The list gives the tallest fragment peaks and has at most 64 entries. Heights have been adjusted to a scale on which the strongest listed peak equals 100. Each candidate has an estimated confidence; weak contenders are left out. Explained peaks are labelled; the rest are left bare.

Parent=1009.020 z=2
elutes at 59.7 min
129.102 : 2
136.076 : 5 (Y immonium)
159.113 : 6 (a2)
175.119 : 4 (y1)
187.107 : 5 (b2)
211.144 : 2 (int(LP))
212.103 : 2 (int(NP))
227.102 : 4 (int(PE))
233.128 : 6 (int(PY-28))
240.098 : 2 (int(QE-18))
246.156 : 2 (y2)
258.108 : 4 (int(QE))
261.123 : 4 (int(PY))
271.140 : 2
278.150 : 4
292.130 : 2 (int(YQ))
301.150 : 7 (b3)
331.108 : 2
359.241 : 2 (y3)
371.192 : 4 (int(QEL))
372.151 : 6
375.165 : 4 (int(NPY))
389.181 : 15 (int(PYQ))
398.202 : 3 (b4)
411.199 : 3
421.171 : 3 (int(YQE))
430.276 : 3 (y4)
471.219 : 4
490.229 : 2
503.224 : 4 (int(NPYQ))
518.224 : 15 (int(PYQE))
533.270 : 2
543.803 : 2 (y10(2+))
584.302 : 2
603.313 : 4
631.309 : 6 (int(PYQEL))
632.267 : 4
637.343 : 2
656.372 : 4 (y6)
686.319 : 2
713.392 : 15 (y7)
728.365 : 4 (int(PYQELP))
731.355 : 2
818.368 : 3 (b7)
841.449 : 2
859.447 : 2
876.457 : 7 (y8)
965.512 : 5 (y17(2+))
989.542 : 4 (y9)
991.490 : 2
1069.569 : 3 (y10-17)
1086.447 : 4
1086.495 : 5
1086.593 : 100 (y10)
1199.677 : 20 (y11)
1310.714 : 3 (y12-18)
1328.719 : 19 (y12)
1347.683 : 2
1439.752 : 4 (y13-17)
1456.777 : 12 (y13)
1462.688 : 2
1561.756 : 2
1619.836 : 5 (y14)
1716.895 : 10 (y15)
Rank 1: SVNPYQELPLYGPEAIAR
Chance of being right: 99%
Modifications: none
Chemical formula: C92H141N23O28
Bond coverage: 16 of 17
Precursor neutral mass: 2016.025 Da

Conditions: The sample is from Homo sapiens. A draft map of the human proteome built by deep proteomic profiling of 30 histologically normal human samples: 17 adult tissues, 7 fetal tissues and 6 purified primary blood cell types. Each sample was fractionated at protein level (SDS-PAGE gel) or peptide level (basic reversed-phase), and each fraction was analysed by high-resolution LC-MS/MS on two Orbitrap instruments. Experimental condition: clinical group: histologically normal; time: adult; material: monocytes; extract: basic reversed-phase peptide fractionation; method: basic reversed-phase fractionation, LTQ Orbitrap Elite; fraction: 15. The technique used to fragment the peptides was HCD.